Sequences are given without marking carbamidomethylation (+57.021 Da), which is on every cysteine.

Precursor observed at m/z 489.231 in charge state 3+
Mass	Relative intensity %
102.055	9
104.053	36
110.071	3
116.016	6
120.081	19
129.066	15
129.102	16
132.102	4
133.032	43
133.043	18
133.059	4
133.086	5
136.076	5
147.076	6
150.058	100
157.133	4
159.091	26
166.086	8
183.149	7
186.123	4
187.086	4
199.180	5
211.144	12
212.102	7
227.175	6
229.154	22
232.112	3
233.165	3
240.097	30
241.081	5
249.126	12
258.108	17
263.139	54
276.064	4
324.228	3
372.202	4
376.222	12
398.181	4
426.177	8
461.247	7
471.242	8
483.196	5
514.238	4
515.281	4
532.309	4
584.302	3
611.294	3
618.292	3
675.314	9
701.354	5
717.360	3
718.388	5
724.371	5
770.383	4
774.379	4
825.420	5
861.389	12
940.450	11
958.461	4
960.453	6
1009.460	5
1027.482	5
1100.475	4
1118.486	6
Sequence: EQWGKLTDCVVM (high, 90%)
Calculated monoisotopic mass: 1464.6741 Da; Share of listed intensity explained: 46%; Bonds covered: 5 of 11; Source protein: Heterogeneous nuclear ribonucleoproteins A2/B1 (HNRNPA2B1, P22626); Species: Homo sapiens; Measured neutral mass: 1464.671 Da; Specificity: one end was not made by the enzyme; Order not fixed by the main ion series: E1-Q2, W3-D8
Labelled peaks: 102.06 a1 | 104.05 imm. M | 133.04 imm. C(cam) | 150.06 y1 | 159.09 imm. W | 186.12 internal-GK | 240.10 b2-H2O | 241.08 b2-NH3 | 249.13 y2 | 258.11 b2 | 276.06 internal-DC | 372.20 internal-WGK | 426.18 b3-H2O | 483.20 b4-H2O | 611.29 b5-H2O | 724.37 b6-H2O | 825.42 b7-H2O | 940.45 b8-H2O | 958.46 b8 | 1100.48 b9-H2O | 1118.49 b9

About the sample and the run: Organism(s): Homo sapiens. Sarkosyl-insoluble filaments, HFIP disassembly, urea, reduction/alkylation, chymotrypsin digestion, STAGE-tip fractionation (5-60% MeCN), nanoLC C18, Q Exactive Plus, DDA top15. Sample conditions: material: prefrontal cortex, sarkosyl-insoluble filament extract; clinical group: FTLD-TDP type C; extract: sarkosyl-insoluble, chymotrypsin digest; fraction: 4. The proteins underwent chymotrypsin digestion. Spectra were acquired by HCD fragmentation; the instrument was Q Exactive Plus.